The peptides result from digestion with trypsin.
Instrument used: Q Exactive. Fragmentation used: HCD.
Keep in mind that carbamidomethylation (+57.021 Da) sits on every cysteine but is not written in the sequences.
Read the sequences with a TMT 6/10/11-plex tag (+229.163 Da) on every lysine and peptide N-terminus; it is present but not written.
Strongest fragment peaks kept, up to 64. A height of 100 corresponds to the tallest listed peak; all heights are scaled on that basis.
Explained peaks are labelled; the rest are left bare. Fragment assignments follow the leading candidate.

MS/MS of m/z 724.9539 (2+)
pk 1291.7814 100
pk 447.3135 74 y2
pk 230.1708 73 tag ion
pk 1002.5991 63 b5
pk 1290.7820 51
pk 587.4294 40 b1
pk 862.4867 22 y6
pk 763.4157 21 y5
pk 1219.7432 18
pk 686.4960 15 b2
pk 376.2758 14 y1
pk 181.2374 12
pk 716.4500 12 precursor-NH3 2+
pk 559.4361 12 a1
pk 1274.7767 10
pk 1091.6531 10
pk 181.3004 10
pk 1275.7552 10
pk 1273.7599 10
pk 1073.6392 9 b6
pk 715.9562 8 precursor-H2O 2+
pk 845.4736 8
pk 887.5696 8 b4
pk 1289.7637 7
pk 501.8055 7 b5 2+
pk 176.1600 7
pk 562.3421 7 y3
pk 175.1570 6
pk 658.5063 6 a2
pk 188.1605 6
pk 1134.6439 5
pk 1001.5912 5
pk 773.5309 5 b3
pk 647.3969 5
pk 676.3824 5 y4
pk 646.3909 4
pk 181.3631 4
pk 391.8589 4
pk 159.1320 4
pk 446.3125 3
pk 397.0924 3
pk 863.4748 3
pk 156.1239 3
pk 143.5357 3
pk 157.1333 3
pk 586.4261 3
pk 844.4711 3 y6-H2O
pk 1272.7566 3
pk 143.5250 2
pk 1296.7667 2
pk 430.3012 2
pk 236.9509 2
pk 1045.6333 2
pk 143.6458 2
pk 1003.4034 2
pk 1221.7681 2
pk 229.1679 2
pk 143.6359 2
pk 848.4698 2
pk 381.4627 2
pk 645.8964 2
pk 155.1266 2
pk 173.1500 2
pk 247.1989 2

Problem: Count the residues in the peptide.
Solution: Length: 7 residues.

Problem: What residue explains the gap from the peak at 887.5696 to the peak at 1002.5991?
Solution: A residue mass of 115.0269, that of aspartate (D), matches the observed gap of 115.0295.

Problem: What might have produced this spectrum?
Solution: KVSNDAK, probable

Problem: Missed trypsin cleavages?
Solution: The peptide has 1, after K1.